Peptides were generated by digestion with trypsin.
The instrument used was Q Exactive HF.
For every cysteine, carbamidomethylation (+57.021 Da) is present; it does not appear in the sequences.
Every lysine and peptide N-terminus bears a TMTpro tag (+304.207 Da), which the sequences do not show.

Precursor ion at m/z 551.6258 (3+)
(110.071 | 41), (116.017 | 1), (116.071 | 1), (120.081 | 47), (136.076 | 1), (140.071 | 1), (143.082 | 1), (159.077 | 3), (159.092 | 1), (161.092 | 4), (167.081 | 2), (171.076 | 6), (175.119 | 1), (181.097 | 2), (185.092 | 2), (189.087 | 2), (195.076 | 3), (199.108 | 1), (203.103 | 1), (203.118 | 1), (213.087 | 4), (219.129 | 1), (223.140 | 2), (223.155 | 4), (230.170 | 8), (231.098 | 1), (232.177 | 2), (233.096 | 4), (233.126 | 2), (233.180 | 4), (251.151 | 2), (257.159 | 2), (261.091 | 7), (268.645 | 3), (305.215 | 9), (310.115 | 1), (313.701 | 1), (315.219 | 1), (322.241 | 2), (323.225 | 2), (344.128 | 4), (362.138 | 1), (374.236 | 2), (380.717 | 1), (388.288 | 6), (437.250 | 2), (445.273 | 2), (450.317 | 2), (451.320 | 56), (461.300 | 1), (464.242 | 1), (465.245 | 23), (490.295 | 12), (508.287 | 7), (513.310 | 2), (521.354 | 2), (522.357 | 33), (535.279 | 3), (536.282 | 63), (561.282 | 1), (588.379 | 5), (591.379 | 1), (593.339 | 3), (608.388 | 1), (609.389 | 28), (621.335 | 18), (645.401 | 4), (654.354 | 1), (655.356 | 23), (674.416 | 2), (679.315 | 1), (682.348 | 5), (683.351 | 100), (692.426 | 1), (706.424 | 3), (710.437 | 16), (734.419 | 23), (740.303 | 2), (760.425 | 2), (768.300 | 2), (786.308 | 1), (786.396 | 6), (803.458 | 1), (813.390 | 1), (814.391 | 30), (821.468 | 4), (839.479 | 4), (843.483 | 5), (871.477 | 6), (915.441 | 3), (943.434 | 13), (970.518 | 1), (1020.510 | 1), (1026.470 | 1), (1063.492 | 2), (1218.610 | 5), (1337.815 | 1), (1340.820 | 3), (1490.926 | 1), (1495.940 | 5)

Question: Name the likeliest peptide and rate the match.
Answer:
1) CAFMETSAK [0.99]

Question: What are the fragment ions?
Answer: 683.351 b3, 536.282 b2, 451.320 y1, 120.081 Imm-F, 522.357 y2, 814.391 b4, 609.389 y3, 655.356 a3, 465.245 b1, 710.437 y4, 943.434 b5, 305.215 whole tag, 261.091 int ME, 508.287 a2, 786.396 a4, 171.076 int TS-H2O, 213.087 int ET-H2O, 839.479 y5, 344.128 int MET-H2O, 161.092 int TS-CO, 233.096 int ME-CO, 821.468 y5-H2O, 915.441 a5, 159.077 int SA, 189.087 int TS, 437.250 a1, 970.518 y6, 692.426 y4-H2O, 591.379 y3-H2O, 203.103 int ET-CO, 231.098 int ET, 362.138 int MET, 1026.470 b6-H2O

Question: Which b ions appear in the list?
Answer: b1, b2, b3, b4 and b5.

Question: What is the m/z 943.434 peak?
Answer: The peak at m/z 943.434 belongs to b5, i.e. the first 5 residues (CAFME), charge 1+.

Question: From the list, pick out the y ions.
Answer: y1, y2, y3, y4, y5 and y6.

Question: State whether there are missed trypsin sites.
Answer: The peptide contains none.